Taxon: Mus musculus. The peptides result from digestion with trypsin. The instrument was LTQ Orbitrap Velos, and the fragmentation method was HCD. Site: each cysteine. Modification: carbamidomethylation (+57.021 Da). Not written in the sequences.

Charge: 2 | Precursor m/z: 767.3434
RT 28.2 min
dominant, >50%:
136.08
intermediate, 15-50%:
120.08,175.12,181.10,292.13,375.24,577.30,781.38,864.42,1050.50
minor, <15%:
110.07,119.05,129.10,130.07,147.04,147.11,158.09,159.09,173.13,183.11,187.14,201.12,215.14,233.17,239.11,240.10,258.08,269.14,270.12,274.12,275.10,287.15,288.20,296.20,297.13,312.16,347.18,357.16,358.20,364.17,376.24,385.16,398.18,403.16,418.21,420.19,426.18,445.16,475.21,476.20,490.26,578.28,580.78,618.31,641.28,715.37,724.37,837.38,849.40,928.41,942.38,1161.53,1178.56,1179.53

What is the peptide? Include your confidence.
1. YQQWM(ox)GFSDSIR 99%

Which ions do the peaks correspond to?
Imm-F 120.08; Imm-Y 136.08; y1-NH3 158.09; Imm-W 159.09; int(SI-CO) 173.13; y1 175.12; int(SI-H2O) 183.11; int(SI) 201.12; b2-H2O 274.12; b2-NH3 275.10; y2 288.20; b2 292.13; y3 375.24; b3-NH3 403.16; b3 420.19; y4 490.26; y5 577.30; y6 724.37; y7 781.38; y8-CH4SO 864.42; y8 928.41; y9-CH4SO 1050.50; y10-CH4SO 1178.56

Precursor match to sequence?
Computed m/z 767.3432, giving +0.3 ppm error.

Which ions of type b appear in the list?
b2 and b3.

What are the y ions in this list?
y1, y2, y3, y4, y5, y6, y7 and y8.

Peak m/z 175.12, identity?
You are looking at y1 at m/z 175.12, which corresponds to the last residue (R), charge 1+.